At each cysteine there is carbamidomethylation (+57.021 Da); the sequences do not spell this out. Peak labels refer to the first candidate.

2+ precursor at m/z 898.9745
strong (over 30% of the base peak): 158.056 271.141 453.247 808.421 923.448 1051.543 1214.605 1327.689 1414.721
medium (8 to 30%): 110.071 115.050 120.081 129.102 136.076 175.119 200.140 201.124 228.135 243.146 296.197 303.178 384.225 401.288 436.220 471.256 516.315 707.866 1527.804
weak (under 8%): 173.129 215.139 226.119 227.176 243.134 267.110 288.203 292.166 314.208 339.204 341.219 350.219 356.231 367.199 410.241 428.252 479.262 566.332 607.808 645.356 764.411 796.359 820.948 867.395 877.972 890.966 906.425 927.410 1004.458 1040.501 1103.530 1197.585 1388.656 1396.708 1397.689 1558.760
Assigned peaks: 136.076 = immonium Y, 173.129 = int(LS-CO), 175.119 = y1, 201.124 = int(LS), 227.176 = int(LL), 288.203 = y2, 292.166 = int(YK), 296.197 = int(LLS-H2O), 314.208 = int(LLS), 401.288 = y3, 516.315 = y4, 607.808 = y9++, 645.356 = y5, 707.866 = y11++, 764.411 = y12++, 808.421 = y6, 820.948 = y13++, 906.425 = y7-NH3, 923.448 = y7, 1051.543 = y8, 1197.585 = y9-NH3, 1214.605 = y9, 1327.689 = y10, 1397.689 = y11-NH3, 1414.721 = y11, 1527.804 = y12
Best candidate: [Acetyl]-NLLSIYKDYEDLIR - 0.99
Mods: acetylation on the N-terminus; Molecular formula: C82H129N19O26; Mass error: -0.6 ppm; Explained intensity: 55%; Cleavages seen: 13 of 13

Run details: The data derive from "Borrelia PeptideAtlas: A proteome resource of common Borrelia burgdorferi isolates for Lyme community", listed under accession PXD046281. This sample is of Borreliella burgdorferi origin. Conditions of this sample: run type: fraction series; strain: B31-5A4; extract: total proteome, high pH reversed-phase fractionation; fraction: fraction 6.